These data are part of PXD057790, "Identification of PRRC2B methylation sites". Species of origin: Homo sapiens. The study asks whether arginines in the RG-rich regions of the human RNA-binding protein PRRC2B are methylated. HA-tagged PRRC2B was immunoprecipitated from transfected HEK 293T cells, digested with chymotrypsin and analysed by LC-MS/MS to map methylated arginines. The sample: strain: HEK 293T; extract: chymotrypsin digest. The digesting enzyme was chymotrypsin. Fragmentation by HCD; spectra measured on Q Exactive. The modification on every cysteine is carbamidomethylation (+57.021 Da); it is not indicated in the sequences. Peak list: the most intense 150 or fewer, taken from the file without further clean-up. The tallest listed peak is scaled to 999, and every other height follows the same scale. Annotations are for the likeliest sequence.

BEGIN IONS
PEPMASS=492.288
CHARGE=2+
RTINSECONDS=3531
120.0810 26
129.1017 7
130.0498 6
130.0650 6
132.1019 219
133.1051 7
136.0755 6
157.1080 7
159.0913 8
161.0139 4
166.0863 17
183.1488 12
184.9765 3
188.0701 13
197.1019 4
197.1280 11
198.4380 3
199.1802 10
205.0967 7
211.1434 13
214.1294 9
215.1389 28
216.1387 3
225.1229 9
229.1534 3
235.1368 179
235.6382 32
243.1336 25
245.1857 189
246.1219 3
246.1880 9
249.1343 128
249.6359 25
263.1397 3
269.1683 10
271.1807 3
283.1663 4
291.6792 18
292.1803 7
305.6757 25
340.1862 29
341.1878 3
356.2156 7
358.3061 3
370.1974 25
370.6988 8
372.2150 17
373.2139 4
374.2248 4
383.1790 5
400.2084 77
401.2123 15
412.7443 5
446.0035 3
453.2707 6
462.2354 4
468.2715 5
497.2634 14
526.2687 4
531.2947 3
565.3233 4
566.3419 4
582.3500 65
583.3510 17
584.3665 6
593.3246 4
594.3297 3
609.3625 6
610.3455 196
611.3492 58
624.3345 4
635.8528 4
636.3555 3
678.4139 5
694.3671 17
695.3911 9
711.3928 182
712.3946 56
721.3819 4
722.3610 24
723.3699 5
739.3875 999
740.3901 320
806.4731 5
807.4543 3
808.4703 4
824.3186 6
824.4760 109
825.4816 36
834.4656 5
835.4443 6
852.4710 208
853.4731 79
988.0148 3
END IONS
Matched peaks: 132.1019: y1, 133.1051: y1 13C, 159.0913: W immonium, 183.1488: int. PL-CO, 197.1019: b2-NH3, 211.1434: int. PL, 214.1294: b2, 215.1389: int. LE-CO, 225.1229: int. LE-H2O, 243.1336: int. LE, 245.1857: y2, 246.1880: y2 13C, 249.1343: b4(2+), 249.6359: b4(2+) 13C, 305.6757: b5(2+), 340.1862: int. PLE, 341.1878: int. PLE 13C, 356.2156: y3-H2O, 370.1974: b6(2+), 370.6988: b6(2+) 13C, 372.2150: a3, 374.2248: y3, 383.1790: b3-NH3, 400.2084: b3, 401.2123: b3 13C, 453.2707: int. PLEL, 497.2634: b4, 526.2687: int. WPLE, 582.3500: a5, 583.3510: a5 13C, 584.3665: y5, 593.3246: b5-NH3, 610.3455: b5, 611.3492: b5 13C, 711.3928: a6, 712.3946: a6 13C, 721.3819: b6-H2O, 722.3610: b6-NH3, 723.3699: b6-NH3 13C, 739.3875: b6, 740.3901: b6 13C, 824.4760: a7, 825.4816: a7 13C, 834.4656: b7-H2O, 835.4443: b7-NH3, 852.4710: b7, 853.4731: b7 13C
ID: RGWPLELL
Reliability: confident
Mods: none; Intensity explained: 87%; Measured neutral mass: 982.561 Da; Order not fixed by the main ion series: R1-G2